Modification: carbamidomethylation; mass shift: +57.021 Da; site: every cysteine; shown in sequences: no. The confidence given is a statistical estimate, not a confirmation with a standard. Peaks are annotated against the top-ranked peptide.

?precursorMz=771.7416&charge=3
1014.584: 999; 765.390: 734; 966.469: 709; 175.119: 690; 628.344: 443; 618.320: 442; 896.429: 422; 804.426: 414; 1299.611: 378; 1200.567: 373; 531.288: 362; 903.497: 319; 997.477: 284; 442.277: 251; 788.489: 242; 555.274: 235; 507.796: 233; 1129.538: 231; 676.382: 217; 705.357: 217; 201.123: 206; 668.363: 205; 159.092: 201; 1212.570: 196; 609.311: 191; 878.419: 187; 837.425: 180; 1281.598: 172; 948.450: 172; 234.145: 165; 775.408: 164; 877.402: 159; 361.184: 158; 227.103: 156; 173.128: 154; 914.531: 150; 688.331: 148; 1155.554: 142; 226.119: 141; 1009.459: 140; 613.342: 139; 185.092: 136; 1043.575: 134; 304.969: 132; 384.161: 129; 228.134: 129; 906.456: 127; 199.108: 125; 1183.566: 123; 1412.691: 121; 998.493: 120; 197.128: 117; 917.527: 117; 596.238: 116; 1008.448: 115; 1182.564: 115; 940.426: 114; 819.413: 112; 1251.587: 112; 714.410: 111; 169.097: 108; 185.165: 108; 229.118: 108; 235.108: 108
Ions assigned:
234.15: y2
788.49: y7
917.53: y8
1014.58: y9
507.80: y9 2+
609.31: b5
837.43: b7
966.47: b8
1129.54: b9
1200.57: b10
819.41: b7-H2O
948.45: b8-H2O
1182.56: b10-H2O
555.27: int PETVQ
668.36: int PETVQI
1183.57: b10-H2O M+1
Suggested sequence: HPVFQLDEYAVPETVQILSK
Chance of being right: 90%
Could also be: none
Theoretical neutral mass: 2312.2052 Da
Precursor error: -1.0 ppm
Explained intensity: 30%
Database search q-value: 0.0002
Neutral mass: 2312.203 Da
Probable co-eluting peptide: KDLYANVVLSGGTTMFSGIADR (3+), giving y1 175.12, y3 361.18, y5 531.29, y6 618.32, b6 705.36, y7 765.39, b7 804.43, y8 896.43, b8 903.50, y9 997.48, y12 1212.57, y14 1412.69

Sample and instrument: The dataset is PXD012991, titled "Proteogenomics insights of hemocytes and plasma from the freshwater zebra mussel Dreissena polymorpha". The origin of the sample is Dreissena polymorpha. Protease: trypsin. The data come from Q Exactive.